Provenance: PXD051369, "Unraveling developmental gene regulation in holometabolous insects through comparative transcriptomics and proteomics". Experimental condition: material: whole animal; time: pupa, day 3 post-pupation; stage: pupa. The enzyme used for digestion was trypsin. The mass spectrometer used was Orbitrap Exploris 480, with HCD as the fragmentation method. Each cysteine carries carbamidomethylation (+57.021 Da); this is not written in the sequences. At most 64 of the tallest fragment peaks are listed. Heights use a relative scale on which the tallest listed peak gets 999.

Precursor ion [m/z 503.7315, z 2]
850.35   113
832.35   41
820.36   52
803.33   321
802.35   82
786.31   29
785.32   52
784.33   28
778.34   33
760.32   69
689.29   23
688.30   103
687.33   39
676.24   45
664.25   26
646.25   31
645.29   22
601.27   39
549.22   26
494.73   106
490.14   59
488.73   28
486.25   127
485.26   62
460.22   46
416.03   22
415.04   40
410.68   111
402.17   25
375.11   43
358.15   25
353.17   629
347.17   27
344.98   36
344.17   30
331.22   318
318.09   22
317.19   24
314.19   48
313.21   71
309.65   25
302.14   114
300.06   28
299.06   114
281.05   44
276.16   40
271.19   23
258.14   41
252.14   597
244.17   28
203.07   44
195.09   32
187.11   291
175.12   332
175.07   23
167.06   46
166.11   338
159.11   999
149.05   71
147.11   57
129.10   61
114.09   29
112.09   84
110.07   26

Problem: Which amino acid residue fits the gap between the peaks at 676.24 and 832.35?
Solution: Between the peaks lies a gap of 156.11, matching arginine (R), for which the residue mass is 156.10.

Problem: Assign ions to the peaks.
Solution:
175.12: y1 +R
331.22: y2 +R
252.14: y4++ +GD
309.65: y5++ +D
353.17: y6++ +S
820.36: y7 +D
410.68: y7++
460.22: y8++ +V
187.11: b2 +SV
302.14: b3 +D
676.24: b7
832.35: b8 +R
313.21: y2-H2O
314.19: y2-NH3
485.26: y4-H2O
601.27: y5-NH3
687.33: y6-H2O
688.30: y6-NH3
344.17: y6-H2O++
802.35: y7-H2O
803.33: y7-NH3
402.17: y7-NH3++
159.11: a2
494.73: precursor-H2O++
175.07: DS-CO internal
203.07: DS internal
318.09: DSD internal
375.11: DSDG internal
112.09: immonium R-NH3

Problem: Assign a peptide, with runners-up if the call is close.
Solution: SVDSDGDRR (0.99)